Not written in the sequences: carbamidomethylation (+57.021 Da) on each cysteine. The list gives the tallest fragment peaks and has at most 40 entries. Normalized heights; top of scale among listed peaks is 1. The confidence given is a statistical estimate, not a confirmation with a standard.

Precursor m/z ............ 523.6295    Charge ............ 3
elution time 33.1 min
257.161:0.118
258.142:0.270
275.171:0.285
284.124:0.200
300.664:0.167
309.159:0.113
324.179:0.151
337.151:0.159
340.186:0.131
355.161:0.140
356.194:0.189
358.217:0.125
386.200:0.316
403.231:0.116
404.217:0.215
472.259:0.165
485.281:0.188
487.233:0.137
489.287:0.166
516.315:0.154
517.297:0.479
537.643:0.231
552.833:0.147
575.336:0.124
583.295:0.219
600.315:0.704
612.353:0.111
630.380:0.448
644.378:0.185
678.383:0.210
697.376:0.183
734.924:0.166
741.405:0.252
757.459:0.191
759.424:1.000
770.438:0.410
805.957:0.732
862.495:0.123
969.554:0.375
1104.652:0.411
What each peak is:
275.17 y2
404.22 y3
517.30 y4
630.38 y5
759.42 y6
969.55 y8
485.28 y8 2+
358.22 b3
472.26 b4
600.32 b5
697.38 b6
257.16 y2-H2O
258.14 y2-NH3
386.20 y3-H2O
741.41 y6-H2O
583.30 b5-NH3
340.19 internal-PLE
356.19 internal-LNQ
Proposed sequence: MILNQPLEILEQK [99%]
Precursor error: +1.5 ppm; Matched intensity: 55%; Bonds covered: 9 of 12; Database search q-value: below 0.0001; Source protein: Small ribosomal subunit protein uS9 (rpsI, Q1DAU4); Stretches of unproven order: M1-L3, Q12-K13

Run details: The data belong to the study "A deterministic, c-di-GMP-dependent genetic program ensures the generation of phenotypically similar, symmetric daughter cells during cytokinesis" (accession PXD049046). This sample is of Myxococcus xanthus origin. The sample: material: cells; treatment: biotin 100 µM and cephalexin 35 µg/ml; time: 4 h; medium: 1% CTT liquid medium; extract: streptavidin enrichment of biotinylated proteins, on-bead tryptic digest. Protein digestion was performed with trypsin. MS instrument: Orbitrap Exploris 480 | fragmentation: HCD.